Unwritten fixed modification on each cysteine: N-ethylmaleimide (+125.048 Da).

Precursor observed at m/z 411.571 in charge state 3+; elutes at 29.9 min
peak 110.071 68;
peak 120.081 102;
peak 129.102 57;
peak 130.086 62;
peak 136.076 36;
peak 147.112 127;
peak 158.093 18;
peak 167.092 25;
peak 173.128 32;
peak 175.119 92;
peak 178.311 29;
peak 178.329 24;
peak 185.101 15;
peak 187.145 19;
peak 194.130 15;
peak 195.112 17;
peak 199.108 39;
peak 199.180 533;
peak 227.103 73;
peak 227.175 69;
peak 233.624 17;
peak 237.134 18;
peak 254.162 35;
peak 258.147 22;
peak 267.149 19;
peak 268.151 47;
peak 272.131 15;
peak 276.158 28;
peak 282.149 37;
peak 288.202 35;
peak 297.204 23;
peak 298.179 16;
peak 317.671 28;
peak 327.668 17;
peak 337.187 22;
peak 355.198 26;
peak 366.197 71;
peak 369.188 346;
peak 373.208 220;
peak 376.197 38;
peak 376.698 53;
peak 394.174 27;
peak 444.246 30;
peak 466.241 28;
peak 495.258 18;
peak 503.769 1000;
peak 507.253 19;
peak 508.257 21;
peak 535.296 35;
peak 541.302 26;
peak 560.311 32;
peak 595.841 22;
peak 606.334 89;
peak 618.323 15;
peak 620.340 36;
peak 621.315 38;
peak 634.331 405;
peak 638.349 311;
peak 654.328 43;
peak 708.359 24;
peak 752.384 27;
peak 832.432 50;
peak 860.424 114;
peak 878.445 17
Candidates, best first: {"LIPRDPPAPEK": "99%"}
Modified residues: none
Chemical formula: C56H93N15O16
Calculated monoisotopic mass: 1231.6925 Da
Precursor neutral mass: 1231.691 Da
Fragment matches: 129.102 y1-H2O | 130.086 y1-NH3 | 147.112 y1 | 195.112 internal PP | 199.108 internal PE-CO | 199.180 a2 | 227.103 internal PE | 227.175 b2 | 254.162 internal PR | 258.147 y2-H2O | 276.158 y2 | 298.179 b5++ | 355.198 y3-H2O | 369.188 internal PRD | 373.208 y3 | 444.246 y4 | 466.241 internal PRDP | 495.258 y9-NH3++ | 503.769 y9++ | 541.302 y5 | 560.311 y10++ | 620.340 y6-H2O | 634.331 internal PRDPPA | 638.349 y6

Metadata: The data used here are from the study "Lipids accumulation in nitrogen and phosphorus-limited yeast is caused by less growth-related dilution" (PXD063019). Species listed for the study: Yarrowia lipolytica and Rhodotorula toruloides. Recorded for this sample: strain: IFO0880; material: cells; method: label-free data-dependent acquisition, Orbitrap Fusion Lumos. Proteins were cut into peptides with trypsin. Ion dissociation was performed by HCD.